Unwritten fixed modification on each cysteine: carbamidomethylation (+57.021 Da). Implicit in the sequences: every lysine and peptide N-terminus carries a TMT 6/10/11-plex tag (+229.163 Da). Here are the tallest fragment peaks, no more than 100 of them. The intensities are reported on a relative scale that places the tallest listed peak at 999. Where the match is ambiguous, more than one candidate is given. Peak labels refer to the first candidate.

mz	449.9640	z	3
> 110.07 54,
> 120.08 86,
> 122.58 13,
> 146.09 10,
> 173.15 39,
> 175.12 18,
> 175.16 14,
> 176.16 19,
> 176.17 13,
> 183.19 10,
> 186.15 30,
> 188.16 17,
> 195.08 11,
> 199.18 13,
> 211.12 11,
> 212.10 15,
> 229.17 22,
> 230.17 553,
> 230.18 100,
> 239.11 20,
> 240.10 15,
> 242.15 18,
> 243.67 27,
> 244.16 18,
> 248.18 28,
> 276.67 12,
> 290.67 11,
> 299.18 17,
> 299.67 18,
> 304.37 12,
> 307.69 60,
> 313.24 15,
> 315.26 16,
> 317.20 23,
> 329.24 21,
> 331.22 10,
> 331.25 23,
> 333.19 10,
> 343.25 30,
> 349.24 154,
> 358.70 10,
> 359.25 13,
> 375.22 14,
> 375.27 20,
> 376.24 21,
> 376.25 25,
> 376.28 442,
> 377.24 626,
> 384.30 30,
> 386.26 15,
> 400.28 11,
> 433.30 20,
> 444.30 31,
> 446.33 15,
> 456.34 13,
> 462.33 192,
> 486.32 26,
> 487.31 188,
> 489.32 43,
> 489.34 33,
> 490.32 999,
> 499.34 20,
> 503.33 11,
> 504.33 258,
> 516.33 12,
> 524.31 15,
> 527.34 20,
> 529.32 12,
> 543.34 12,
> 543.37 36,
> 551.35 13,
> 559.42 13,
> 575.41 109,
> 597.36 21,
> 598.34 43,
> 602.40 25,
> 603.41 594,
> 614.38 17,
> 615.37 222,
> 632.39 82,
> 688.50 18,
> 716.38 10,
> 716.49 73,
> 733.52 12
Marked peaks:
376.28,y1 +K
504.33,y2 +Q
632.39,y3 +Q
486.32,y6 2+ +LLL
377.24,b1 +F
490.32,b2 +L
603.41,b3 +L
716.49,b4 +L
359.25,y1-NH3
487.31,y2-NH3
244.16,y2-NH3 2+
614.38,y3-H2O
615.37,y3-NH3
349.24,a1
462.33,a2
575.41,a3
688.50,a4
242.15,internal LQ
120.08,immonium F
230.17,tag ion
Candidate: FLLLQQK
Probability correct: 0.99
Modifications: only the fixed ones; Chemical formula: C59[13C]8H112N12[15N]2O14; Monoisotopic mass: 1346.8692 Da; Precursor mass error: +0.8 ppm; Matched intensity: 78%; Protein: WD repeat-containing protein 26 (WDR26, Q9H7D7); Protein's organism: Homo sapiens; Measured neutral mass: 1346.870 Da

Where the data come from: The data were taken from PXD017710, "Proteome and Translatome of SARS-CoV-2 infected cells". Derived from Homo sapiens. Experimental condition: run type: fraction series; material: cells; fraction: 8. Cleavage enzyme: trypsin. Mass spectrometer Q Exactive HF, fragmentation HCD.